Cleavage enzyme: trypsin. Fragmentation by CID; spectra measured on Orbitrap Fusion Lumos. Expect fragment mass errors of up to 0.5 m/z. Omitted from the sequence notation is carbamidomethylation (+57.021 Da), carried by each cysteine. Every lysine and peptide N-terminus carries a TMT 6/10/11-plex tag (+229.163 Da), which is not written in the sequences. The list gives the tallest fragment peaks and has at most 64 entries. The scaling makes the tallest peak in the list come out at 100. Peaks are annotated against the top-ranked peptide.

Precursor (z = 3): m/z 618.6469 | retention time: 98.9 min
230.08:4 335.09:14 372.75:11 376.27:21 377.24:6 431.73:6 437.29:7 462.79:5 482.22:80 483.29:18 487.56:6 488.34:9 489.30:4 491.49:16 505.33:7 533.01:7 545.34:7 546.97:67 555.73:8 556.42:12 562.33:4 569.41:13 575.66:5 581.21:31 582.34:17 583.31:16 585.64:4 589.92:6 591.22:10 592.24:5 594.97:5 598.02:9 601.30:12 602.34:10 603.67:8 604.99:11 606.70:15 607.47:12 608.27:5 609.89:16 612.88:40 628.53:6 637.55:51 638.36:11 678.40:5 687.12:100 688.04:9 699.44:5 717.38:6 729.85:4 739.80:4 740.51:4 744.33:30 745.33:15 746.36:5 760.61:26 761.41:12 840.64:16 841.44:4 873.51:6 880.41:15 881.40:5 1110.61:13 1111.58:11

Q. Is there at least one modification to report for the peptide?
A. No.

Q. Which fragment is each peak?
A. {"y2 +CR": 335.09, "y3 +F": 482.22, "y4 +V": 581.21, "y5 +Y": 744.33, "y5²⁺": 372.75, "y6 +E": 873.51, "y6²⁺": 437.29, "y8²⁺ +YT": 569.41, "b4": 717.38, "b5 +Y": 880.41, "b6²⁺ +T": 491.49, "b7 +E": 1110.61, "b7²⁺": 555.73, "b8²⁺ +Y": 637.55, "b9²⁺ +V": 687.12, "b10²⁺ +F": 760.61, "b11²⁺ +C": 840.64, "b4-H2O": 699.44, "b7-H2O²⁺": 546.97, "y3 13C": 483.29, "y5 13C": 745.33, "b5 13C": 881.40, "b7 13C": 1111.58}

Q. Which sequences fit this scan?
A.
* IWTSYTEYVFCR: 0.99

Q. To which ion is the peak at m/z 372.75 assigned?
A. The signal at m/z 372.75 corresponds to y5²⁺, namely the last 5 residues (YVFCR), charge 2+.

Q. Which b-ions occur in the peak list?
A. b4, b5, b6, b7, b8, b9, b10 and b11.

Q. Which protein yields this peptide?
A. BTB/POZ domain-containing protein KCTD12 (KCTD12, Q96CX2), residues 313 to 324.